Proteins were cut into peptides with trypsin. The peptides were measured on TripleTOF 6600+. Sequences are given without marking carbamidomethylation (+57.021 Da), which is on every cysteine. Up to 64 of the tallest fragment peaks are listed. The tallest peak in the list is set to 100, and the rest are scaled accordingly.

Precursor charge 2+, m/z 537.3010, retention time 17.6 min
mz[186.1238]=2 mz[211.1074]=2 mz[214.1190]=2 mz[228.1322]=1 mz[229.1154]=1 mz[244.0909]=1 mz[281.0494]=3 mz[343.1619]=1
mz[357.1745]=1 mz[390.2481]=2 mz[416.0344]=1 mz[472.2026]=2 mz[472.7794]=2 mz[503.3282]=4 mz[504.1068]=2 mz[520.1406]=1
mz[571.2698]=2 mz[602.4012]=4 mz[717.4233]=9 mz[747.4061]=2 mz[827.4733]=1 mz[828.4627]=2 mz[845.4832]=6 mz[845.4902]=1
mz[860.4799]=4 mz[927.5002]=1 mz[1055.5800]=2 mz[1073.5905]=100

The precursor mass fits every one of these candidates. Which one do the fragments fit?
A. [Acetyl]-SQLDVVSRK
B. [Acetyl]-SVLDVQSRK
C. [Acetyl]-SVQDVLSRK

The answer is C, [Acetyl]-SVQDVLSRK. Matched b and y fragment ions: 3 for A, 5 for B and 10 for C.

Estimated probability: 99%
Annotated peaks: 390.2481 y3, 503.3282 y4, 602.4012 y5, 717.4233 y6, 845.4832 y7, 472.7794 y8^2, 229.1154 b2, 357.1745 b3, 472.2026 b4, 571.2698 b5, 827.4733 y7-H2O, 828.4627 y7-NH3, 211.1074 b2-H2O, 1073.5905 parent, 343.1619 internal VQD